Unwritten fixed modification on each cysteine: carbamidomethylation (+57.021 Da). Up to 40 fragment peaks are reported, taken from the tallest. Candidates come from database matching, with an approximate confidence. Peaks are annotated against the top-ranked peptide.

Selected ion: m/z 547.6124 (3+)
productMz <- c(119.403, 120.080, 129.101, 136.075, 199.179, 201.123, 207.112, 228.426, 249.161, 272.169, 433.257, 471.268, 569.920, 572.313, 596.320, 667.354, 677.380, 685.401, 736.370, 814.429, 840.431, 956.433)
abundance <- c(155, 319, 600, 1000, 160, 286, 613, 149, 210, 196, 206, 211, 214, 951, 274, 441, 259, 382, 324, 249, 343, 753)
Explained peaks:
136.075  immonium Y
272.169  y(2)
433.257  b(3)
471.268  y(4)
572.313  y(5)
596.320  b(4)
667.354  b(5)
685.401  y(6)
956.433  b(7)
Proposed peptide: RLYYACELTAQPR (99%)
PTMs: only the fixed ones | Monoisotopic mass: 1639.8141 Da | Error: +0.8 ppm | Intensity explained: 53% | Neutral mass: 1639.815 Da

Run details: The material is from Paramecium tetraurelia. The study asks how the Paramecium PiggyMac (Pgm) domesticated transposase and its PgmL partners are targeted during programmed DNA elimination. Proximity labelling proteomes of Pgm and PgmL4a revealed condensin I subunits, and immunoprecipitations of a developmental condensin tested its physical links to the cleavage machinery. Enzyme used for proteolysis: trypsin. Measurements were performed with timsTOF Pro 2 as the instrument.